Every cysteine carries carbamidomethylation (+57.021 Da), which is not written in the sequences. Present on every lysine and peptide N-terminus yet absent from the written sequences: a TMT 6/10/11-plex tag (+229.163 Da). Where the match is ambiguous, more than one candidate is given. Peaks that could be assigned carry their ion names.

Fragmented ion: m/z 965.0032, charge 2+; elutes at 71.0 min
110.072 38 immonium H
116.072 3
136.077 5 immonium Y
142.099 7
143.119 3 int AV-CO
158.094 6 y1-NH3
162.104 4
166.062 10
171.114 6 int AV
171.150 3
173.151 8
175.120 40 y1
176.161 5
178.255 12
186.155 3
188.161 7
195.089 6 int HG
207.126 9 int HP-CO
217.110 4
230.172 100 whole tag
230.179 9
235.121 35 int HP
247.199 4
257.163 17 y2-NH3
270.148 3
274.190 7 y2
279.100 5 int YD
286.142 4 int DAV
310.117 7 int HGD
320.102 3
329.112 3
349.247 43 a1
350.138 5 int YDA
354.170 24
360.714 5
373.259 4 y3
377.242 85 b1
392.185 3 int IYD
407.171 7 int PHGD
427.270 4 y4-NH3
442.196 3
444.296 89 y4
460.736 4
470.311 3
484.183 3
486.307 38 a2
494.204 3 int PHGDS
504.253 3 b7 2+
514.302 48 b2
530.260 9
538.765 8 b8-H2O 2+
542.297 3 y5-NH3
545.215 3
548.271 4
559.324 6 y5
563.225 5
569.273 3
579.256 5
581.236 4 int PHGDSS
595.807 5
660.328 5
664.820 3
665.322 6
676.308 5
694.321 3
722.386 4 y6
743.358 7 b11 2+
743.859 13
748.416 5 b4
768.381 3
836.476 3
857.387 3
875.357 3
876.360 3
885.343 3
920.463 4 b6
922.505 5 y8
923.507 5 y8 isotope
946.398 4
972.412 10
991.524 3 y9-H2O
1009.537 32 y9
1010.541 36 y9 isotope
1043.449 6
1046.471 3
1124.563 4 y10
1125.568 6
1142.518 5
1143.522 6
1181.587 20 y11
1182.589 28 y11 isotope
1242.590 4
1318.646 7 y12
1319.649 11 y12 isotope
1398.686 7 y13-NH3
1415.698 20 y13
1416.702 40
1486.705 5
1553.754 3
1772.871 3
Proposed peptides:
#1 FHPHGDSSIYDAVVR (confidence 0.99)
Modifications: only the fixed ones | Formula: C84[13C]4H130N23[15N]O25 | Theoretical neutral mass: 1927.9743 Da | Error: +9.1 ppm | Intensity explained: 73% | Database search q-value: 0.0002 | Protein: DNA gyrase subunit A (gyrA, B8FXX1) | Residues: 79-93 | Neutral mass: 1927.992 Da

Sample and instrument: Organism(s): Desulfitobacterium hafniense DCB-2. Conditions of this sample: strain: DCB-2; material: cells; extract: OFF-Gel peptide fraction; fraction: 07. Digested with trypsin. How were the spectra acquired? On Orbitrap Fusion Lumos, using HCD.